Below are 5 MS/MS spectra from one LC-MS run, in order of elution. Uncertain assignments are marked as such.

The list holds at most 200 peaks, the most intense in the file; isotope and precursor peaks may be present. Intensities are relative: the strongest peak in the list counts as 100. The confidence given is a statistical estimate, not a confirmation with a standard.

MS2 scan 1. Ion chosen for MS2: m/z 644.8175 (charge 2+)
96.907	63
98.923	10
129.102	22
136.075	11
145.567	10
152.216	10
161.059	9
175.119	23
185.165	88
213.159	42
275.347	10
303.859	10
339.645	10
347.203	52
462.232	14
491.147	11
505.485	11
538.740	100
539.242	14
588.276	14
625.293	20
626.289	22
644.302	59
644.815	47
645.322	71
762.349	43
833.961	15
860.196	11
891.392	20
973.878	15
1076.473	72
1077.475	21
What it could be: {"IVGQEHYDTAR": 0.99}
PTMs: none
Share of listed intensity explained: 69%
Assigned peaks: y(9)++ (538.74) | a(2) (185.17) | y(9) (1076.47) | parent++ isotope (645.32) | y(3) (347.20) | parent++ (644.82) | y(6) (762.35) | b(2) (213.16) | y(1) (175.12) | y(9) isotope (1077.48) | y(7) (891.39) | y(5) (625.29) | y(9)++ isotope (539.24) | y(10)++ (588.28) | y(4) (462.23) | immonium Y (136.08)

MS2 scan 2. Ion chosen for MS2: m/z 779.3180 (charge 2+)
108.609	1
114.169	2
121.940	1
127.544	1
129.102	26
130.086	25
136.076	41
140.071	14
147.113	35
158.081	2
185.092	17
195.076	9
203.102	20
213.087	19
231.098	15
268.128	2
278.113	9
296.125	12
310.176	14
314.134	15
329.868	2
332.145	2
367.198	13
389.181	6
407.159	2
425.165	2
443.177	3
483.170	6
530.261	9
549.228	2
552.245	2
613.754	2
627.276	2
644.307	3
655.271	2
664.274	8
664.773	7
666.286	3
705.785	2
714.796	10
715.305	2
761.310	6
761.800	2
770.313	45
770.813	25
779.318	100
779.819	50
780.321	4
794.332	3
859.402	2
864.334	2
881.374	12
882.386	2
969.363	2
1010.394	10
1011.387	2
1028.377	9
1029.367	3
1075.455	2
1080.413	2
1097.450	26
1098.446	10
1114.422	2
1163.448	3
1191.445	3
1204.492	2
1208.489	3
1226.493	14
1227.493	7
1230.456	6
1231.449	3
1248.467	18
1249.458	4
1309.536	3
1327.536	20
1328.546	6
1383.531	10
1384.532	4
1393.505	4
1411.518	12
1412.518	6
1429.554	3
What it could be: {"ETTESESQNYGYK with a sodium ion in place of a proton (+21.982 Da); the site is not settled": 0.90}
Assigned peaks: parent++ (779.32) | parent++ isotope (779.82) | parent-H2O++ (770.31) | immonium Y (136.08) | y(1) (147.11) | y(1)-H2O (129.10) | y(1)-NH3 (130.09) | parent-H2O++ isotope (770.81) | a(2) (203.10) | y(11) (1327.54) | b(2)-H2O (213.09) | b(11) (1248.47) | b(2) (231.10) | b(3)-H2O (314.13) | y(10) (1226.49) | y(2) (310.18) | y(3) (367.20) | b(12) (1411.52) | y(12)++ (714.80) | a(12) (1383.53) | b(9) (1028.38) | y(4) (530.26) | int(NY) (278.11) | y(11)++ (664.27) | y(10) isotope (1227.49) | y(11)++ isotope (664.77) | b(11)-H2O (1230.46) | b(12) isotope (1412.52) | y(11) isotope (1328.55) | b(4) (483.17) | parent++ 2nd isotope (780.32) | a(12) isotope (1384.53) | b(12)-H2O (1393.51) | b(10) (1191.45) | y(10)-H2O (1208.49) | b(11)-H2O isotope (1231.45) | y(5) (644.31) | y(11)-H2O (1309.54) | a(10) (1163.45) | y(11)-H2O++ (655.27) | y(9) (1075.46) | y(12)-H2O++ (705.79) | y(7) (859.40) | y(5)-NH3 (627.28) | y(10)++ (613.75) | b(3) (332.15)

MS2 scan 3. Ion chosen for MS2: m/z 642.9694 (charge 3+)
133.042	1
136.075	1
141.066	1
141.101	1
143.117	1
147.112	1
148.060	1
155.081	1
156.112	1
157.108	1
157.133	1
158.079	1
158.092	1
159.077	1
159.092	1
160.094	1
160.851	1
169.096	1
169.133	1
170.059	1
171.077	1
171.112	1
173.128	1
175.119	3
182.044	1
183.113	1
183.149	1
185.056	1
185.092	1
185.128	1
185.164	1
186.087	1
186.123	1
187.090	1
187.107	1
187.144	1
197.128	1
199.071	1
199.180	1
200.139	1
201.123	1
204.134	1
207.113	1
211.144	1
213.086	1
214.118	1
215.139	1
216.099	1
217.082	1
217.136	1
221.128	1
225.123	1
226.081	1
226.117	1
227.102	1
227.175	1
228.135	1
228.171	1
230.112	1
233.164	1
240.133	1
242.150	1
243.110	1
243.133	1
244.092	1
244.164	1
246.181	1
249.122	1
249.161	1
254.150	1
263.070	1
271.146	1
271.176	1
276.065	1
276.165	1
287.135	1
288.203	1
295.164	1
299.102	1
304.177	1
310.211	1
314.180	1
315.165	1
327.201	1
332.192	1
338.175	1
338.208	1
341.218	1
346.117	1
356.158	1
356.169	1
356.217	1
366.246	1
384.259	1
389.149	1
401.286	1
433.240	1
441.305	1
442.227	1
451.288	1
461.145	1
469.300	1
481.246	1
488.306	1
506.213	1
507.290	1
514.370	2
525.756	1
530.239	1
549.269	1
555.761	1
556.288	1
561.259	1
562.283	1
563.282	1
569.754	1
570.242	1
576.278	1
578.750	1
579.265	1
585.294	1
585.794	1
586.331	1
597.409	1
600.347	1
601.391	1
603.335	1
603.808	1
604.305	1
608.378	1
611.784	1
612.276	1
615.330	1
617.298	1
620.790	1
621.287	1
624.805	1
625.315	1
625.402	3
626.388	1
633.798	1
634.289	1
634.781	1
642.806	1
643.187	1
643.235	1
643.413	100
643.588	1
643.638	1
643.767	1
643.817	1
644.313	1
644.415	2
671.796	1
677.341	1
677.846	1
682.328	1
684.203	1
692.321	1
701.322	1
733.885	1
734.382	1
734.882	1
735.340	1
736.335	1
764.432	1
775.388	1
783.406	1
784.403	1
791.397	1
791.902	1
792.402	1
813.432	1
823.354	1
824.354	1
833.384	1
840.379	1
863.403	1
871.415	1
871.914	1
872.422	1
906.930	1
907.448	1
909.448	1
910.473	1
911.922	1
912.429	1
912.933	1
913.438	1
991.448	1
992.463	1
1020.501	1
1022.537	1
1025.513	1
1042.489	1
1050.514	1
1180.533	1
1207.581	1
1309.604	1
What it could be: no confident match

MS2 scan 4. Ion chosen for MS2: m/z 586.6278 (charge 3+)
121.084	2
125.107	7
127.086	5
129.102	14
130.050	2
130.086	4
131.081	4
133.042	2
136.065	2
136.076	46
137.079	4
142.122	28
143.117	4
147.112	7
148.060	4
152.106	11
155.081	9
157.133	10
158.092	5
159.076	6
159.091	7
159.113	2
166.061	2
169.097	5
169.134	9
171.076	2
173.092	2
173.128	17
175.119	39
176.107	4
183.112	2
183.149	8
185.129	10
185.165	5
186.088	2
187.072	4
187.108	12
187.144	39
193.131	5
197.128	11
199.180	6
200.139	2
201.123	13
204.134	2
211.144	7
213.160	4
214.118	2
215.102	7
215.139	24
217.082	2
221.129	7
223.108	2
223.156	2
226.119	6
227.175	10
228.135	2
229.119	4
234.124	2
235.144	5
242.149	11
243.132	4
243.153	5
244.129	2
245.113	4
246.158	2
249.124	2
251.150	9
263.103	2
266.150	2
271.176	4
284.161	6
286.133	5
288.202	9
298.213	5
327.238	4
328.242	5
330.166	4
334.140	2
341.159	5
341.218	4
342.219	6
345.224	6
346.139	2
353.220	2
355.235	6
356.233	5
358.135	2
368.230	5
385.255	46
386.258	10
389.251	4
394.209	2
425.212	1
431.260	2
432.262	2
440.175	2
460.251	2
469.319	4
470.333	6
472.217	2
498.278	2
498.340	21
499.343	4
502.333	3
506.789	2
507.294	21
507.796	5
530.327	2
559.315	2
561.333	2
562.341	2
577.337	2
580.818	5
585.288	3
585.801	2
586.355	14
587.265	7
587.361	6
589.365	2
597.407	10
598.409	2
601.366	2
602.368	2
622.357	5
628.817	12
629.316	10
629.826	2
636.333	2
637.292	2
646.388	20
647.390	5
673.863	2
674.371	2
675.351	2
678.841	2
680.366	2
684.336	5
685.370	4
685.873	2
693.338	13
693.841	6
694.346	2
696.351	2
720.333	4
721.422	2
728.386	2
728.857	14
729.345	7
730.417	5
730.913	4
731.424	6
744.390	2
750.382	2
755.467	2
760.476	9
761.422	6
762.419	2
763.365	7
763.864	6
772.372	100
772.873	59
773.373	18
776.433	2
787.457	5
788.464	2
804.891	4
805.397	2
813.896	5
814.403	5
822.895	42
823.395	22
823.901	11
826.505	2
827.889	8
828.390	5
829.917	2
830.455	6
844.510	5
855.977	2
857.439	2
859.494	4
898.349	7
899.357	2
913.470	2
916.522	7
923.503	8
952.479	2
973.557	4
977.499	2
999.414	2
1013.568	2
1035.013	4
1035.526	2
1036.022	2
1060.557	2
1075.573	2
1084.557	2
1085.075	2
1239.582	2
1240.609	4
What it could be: {"LTSAESLLC[Carbamidomethyl]DGSITLR + a sodium ion in place of a proton (+21.982 Da) (site open)": 0.90}
Assigned peaks: y(14)++ (772.37) | y(14)++ isotope (772.87) | y(15)++ (822.90) | a(2) (187.14) | y(1) (175.12) | b(2) (215.14) | y(15)++ isotope (823.40) | y(6) (646.39) | y(14)++ 2nd isotope (773.37) | y(13)++ (728.86) | y(12)++ (693.34) | y(11)++ (628.82) | y(15)++ 2nd isotope (823.90) | b(2)-H2O (197.13) | y(11)++ isotope (629.32) | y(2) (288.20) | y(14)-H2O++ (763.37) | b(3)-H2O (284.16) | y(12)++ isotope (693.84) | y(14)-H2O++ isotope (763.86) | y(1)-NH3 (158.09) | y(15)-H2O++ isotope (814.40) | y(12)-H2O++ (684.34) | y(15)-H2O++ (813.90) | y(6) isotope (647.39) | int(ESL) (330.17) | y(2)-NH3 (271.18) | y(3) (389.25) | y(4) (502.33) | y(5) (589.37) | y(8)++ (472.22) | y(12)++ 2nd isotope (694.35) | immonium C(cam) (133.04)

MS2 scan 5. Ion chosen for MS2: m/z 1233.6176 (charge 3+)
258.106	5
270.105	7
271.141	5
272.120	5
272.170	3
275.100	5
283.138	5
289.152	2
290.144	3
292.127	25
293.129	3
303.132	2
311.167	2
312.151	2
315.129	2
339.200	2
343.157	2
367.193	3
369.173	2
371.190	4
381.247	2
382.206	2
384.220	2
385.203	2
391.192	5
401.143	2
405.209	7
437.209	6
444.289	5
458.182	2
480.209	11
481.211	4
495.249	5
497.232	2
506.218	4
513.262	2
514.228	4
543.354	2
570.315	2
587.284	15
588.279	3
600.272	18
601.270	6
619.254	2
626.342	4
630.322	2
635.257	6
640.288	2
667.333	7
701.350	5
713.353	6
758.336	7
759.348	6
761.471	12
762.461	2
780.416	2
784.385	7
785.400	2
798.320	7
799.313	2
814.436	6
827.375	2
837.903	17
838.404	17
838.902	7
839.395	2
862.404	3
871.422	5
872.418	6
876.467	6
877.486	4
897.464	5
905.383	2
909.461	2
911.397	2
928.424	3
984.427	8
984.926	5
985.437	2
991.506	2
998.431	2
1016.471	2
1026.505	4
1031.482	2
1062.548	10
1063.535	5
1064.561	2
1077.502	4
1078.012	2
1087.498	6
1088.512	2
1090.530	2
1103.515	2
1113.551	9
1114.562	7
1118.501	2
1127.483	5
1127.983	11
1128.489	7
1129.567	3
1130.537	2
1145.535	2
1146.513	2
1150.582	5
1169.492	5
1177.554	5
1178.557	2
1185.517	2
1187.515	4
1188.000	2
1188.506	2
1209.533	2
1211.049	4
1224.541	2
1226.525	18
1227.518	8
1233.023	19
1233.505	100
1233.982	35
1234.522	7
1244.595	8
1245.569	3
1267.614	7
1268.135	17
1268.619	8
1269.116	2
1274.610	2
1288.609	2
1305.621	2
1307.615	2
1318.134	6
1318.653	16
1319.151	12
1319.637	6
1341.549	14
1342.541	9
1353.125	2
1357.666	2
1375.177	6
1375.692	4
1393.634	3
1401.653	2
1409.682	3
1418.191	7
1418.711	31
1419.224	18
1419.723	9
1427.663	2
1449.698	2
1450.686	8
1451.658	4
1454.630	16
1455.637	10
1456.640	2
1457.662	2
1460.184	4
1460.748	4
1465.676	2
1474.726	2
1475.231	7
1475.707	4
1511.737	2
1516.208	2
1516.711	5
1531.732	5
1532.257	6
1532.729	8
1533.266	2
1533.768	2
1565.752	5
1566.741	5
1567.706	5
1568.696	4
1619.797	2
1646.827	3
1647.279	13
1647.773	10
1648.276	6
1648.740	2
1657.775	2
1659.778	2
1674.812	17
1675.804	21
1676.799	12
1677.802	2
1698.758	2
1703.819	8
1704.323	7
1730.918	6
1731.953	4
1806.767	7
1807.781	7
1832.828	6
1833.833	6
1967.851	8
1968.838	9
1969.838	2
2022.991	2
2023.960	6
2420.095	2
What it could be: {"AGGPVDAVIEQLKPLLEPGDMIIDGGNSLYEDTDR at M+1": 0.80, "AGGPVDAVIEQ[Deamidated]LKPLLEPGDMIIDGGNSLYEDTDR": 0.10}
Assigned peaks (best match): y(11) (1226.53) | y(13) (1454.63) | y(12) (1341.55) | y(13) isotope (1455.64) | y(11) isotope (1227.52) | y(18)++ (984.43) | y(26)-H2O++ (1450.69) | y(18) (1967.85) | b(8) (667.33) | y(6) (798.32) | b(30)++ (1532.26) | y(5) (635.26) | y(28)++ (1565.75) | y(10) (1169.49) | y(3) (391.19) | y(18)++ isotope (984.93) | b(4) (283.14) | y(14) (1567.71) | y(14) isotope (1568.70) | y(4) (506.22) | y(2) (290.14) | b(5) (382.21) | y(22) (2420.10) | y(23)++ (1274.61) | b(10) (909.46) | b(9) (780.42) | y(15) (1698.76) | y(7) (911.40) | y(13) 2nd isotope (1456.64) | y(8) (998.43) | b(6) (497.23)

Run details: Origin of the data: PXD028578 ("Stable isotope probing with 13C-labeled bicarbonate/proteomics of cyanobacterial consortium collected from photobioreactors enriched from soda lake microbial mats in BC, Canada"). The sample is from Phormidium sp. OSCR. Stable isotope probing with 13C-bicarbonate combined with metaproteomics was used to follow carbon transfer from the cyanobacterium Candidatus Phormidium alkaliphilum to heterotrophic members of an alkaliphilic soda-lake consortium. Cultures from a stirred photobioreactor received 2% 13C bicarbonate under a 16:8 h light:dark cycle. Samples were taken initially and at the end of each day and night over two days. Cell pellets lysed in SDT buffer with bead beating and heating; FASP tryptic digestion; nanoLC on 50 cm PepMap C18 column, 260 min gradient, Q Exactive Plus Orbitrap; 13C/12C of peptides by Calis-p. Sample conditions: material: cell pellet; treatment: 13C-bicarbonate (2% 13C); setting: stirred photobioreactor, 16:8 h light:dark. Protein digestion was performed with trypsin. Frag. method: HCD.